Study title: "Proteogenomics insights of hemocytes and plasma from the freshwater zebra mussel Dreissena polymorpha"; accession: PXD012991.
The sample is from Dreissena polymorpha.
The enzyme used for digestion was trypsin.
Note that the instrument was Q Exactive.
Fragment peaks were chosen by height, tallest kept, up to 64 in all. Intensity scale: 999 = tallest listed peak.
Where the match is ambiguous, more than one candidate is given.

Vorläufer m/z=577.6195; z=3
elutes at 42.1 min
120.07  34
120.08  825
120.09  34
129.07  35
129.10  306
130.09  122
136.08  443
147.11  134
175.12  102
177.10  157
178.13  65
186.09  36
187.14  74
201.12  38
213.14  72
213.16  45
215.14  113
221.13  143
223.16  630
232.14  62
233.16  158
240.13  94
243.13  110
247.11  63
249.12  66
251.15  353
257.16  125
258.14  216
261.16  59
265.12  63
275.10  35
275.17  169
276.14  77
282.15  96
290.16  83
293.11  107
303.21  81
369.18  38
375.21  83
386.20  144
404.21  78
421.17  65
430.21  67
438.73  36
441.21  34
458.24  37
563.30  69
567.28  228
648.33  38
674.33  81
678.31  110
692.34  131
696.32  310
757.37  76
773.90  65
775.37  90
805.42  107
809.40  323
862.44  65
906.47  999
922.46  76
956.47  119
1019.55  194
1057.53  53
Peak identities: 147.11 is y1 +K; 275.17 is y2 +Q; 404.21 is y3 +E; 567.28 is y4 +Y; 696.32 is y5 +E; 809.40 is y6 +L; 956.47 is y7 +F; 1057.53 is y8 +T; 276.14 is b2 +M[+15.9949]K; 375.21 is b3 +V; 674.33 is b6 +NGQ; 775.37 is b7 +T; 129.10 is y1-H2O; 130.09 is y1-NH3; 257.16 is y2-H2O; 258.14 is y2-NH3; 386.20 is y3-H2O; 678.31 is y5-H2O; 757.37 is b7-H2O; 186.09 is internal-GQ; 215.14 is internal-LE-CO; 221.13 is internal-TF-CO; 233.16 is internal-FL-CO; 243.13 is internal-LE; 249.12 is internal-TF; 261.16 is internal-FL; 265.12 is internal-EY-CO; 275.10 is internal-EY-H2O; 293.11 is internal-EY; 421.17 is internal-YEQ; 120.08 is imm(F); 136.08 is imm(Y)
Sequence: M[+15.9949]KVNGQTFLEYEQK
Match confidence: near certain
Next best: none
Monoisotopic mass: 1729.8345 Da
Precursor mass error: +1.2 ppm
Cleavages seen: 10 of 13
Taxon: Dreissena polymorpha
Measured neutral mass: 1729.837 Da
Order taken from the database: M1-K2, N4-Q6